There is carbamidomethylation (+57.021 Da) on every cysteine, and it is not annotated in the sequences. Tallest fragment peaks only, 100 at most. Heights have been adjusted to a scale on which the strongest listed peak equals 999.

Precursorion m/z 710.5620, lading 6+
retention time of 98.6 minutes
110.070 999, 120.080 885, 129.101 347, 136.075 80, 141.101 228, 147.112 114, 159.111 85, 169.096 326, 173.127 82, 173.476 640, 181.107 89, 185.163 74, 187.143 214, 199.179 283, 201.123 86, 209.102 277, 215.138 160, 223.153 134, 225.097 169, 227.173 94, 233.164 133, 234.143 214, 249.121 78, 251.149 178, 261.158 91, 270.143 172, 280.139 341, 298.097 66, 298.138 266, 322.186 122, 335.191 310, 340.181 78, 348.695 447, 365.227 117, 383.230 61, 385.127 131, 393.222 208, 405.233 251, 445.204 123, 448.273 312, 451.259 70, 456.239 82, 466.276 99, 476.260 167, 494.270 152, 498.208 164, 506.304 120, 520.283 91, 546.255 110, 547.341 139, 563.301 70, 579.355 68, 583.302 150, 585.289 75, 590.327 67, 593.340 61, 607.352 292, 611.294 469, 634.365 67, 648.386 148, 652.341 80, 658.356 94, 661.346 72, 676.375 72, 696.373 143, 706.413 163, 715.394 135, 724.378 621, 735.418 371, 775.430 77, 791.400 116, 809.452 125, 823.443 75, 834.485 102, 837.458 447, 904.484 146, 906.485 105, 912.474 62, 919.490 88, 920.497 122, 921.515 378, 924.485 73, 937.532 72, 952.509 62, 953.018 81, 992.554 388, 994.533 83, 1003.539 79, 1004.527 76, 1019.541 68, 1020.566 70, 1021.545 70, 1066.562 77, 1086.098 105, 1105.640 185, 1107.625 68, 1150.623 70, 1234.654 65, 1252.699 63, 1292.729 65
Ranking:
  LLSHCLLVTLAAHLPAEFTPAVHASLDKFLASVSTVLTSK (confidence 99%)
Modified residues: only the fixed ones
Formula: C195H317N49O55S
Monoisotopic mass: 4257.3235 Da
Error: +1.1 ppm
Bonds covered: 23 of 39
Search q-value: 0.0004
Protein match: Hemoglobin subunit alpha (HBA1, P69905)
Residues: 101-140
Fragment matches: 147.112 [y1]; 234.143 [y2]; 335.191 [y3]; 448.273 [y4]; 547.341 [y5]; 648.386 [y6]; 735.418 [y7]; 834.485 [y8]; 921.515 [y9]; 992.554 [y10]; 1105.640 [y11]; 1252.699 [y12]; 952.509 [y18(2+)]; 1086.098 [y21(2+)]; 658.356 [y37(6+)]; 227.173 [b2]; 451.259 [b4]; 611.294 [b5]; 724.378 [b6]; 837.458 [b7]; 1292.729 [b12]; 715.394 [b13(2+)]; 920.497 [b17(2+)]; 129.101 [y1-H2O]; 904.484 [y9-NH3]; 199.179 [a2]; 141.101 [int. PA-CO]; 169.096 [int. PA]; 173.127 [int. LS-CO]; 181.107 [int. AH-CO]; 187.143 [int. TL-CO]; 201.123 [int. LS]; 209.102 [int. AH]; 215.138 [int. TL]; 223.153 [int. HL-CO]; 225.097 [int. SH]; 233.164 [int. FL-CO]; 249.121 [int. FT]; 251.149 [int. HL]; 261.158 [int. FL]; 270.143 [int. TPA]; 280.139 [int. AAH]; 298.138 [int. PAE]; 322.186 [int. AHL]; 385.127 [int. SHC]; 393.222 [int. LAAH]; 445.204 [int. PAEF]; 476.260 [int. PAVHA]; 498.208 [int. LSHC]; 546.255 [int. PAEFT]; 110.070 [imm. H]; 120.080 [imm. F]; 953.018 [y18(2+) 13C]

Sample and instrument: organism=Homo sapiens. The peptides result from digestion with trypsin. Peptides were fragmented with HCD and the spectra were recorded on Orbitrap Fusion.